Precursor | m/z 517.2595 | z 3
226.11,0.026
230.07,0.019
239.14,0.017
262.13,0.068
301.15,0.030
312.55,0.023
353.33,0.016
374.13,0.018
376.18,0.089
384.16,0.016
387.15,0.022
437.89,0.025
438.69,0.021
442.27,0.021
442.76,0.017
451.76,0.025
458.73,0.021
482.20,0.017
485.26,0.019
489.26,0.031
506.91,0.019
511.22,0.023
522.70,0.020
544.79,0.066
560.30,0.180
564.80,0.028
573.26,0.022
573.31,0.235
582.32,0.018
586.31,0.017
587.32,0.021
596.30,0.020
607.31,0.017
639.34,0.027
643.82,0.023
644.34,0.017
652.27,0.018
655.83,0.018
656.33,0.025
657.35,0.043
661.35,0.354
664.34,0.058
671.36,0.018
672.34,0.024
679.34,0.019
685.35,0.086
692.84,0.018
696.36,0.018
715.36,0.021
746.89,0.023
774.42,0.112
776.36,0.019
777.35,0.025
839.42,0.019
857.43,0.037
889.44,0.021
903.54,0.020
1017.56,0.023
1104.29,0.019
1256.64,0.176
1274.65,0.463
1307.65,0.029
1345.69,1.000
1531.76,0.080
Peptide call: GFAEGADKITALNDK - almost certain, 99%
Modifications: none | Formula: C67H108N18O24 | Theoretical neutral mass: 1548.7784 Da | Bond coverage: 13 of 14 | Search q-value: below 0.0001 | Measured neutral mass: 1548.757 Da | Residues the ladder does not order: D14-K15
What each peak is: internal ND 230.07; y2 262.13; y3 376.18; y8-H2O++ 442.76; y8++ 451.76; y4 489.26; y10++ 544.79; y5 560.30; y11-NH3++ 564.80; y11++ 573.31; y6 661.35; y13-H2O++ 664.34; y14++ 746.89; y7 774.42; b8 776.36; b9 889.44; y9 1017.56; y12-H2O 1256.64; y12 1274.65; y13 1345.69

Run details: Enzyme used for proteolysis: trypsin.